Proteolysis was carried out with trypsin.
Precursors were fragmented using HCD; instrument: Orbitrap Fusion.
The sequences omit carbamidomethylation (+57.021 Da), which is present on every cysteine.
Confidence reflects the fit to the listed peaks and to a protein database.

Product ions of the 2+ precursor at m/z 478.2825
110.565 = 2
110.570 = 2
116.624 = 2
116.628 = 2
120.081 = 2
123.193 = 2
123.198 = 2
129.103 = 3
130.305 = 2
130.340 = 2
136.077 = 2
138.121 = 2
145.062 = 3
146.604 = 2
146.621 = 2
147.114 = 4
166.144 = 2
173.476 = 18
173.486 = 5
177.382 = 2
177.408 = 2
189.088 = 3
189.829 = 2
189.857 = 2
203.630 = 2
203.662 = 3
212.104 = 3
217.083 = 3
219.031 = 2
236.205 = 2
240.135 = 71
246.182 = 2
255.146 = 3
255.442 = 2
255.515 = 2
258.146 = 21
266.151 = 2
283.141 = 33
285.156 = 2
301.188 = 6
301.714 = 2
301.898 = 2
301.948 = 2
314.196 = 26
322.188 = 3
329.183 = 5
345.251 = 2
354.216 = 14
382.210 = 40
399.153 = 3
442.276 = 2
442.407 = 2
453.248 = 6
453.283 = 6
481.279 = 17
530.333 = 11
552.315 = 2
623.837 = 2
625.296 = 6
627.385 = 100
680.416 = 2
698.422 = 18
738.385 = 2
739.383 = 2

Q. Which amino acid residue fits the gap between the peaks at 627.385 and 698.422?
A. Measured gap 71.037 versus residue mass 71.037: a match to alanine (A).

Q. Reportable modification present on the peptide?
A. No reportable modification.

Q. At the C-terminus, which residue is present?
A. Lysine, written K.

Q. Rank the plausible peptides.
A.
1. GSLAPGGAVVK (prob. 99%)

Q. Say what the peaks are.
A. [(129.103, "y1-H2O"), (145.062, "b2"), (147.114, "y1"), (212.104, "PGG internal"), (240.135, "b3-H2O"), (246.182, "y2"), (258.146, "b3"), (283.141, "APGG internal"), (285.156, "GGAV internal"), (301.188, "a4"), (314.196, "y7(2+)"), (329.183, "b4"), (345.251, "y3"), (382.210, "PGGAV internal"), (481.279, "PGGAVV internal"), (530.333, "y6"), (627.385, "y7"), (698.422, "y8")]